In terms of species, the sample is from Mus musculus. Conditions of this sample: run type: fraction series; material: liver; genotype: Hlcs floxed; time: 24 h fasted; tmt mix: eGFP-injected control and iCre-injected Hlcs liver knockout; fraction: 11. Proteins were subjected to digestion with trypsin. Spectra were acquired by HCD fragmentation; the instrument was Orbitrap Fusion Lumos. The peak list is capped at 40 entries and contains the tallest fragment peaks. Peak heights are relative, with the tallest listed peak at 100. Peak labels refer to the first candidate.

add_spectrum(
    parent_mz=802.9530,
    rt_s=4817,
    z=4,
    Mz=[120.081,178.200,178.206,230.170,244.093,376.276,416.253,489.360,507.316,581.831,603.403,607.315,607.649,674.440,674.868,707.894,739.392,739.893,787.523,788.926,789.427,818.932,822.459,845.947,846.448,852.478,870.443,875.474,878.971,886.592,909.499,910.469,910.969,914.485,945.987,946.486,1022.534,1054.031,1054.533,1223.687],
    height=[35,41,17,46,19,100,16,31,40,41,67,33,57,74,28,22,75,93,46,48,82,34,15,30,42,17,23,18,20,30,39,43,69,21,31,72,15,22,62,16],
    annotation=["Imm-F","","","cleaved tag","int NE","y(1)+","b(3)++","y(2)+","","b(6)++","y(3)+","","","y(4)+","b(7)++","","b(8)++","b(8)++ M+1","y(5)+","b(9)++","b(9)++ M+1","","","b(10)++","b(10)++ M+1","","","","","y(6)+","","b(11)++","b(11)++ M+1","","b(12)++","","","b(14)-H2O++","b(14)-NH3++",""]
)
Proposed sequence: [TMT6plex]-K[TMT6plex]EDIAM[Oxidation]WEVNEAFSVVVLANIK[TMT6plex] (high, 99%)
Mods: a TMT 6/10/11-plex tag on the N-terminus, a TMT 6/10/11-plex tag on K1, oxidation on M6 and a TMT 6/10/11-plex tag on K22
Intensity explained: 69%
Cleavages seen: 14 of 21
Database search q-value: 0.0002
Species: Mus musculus
Neutral mass: 3207.783 Da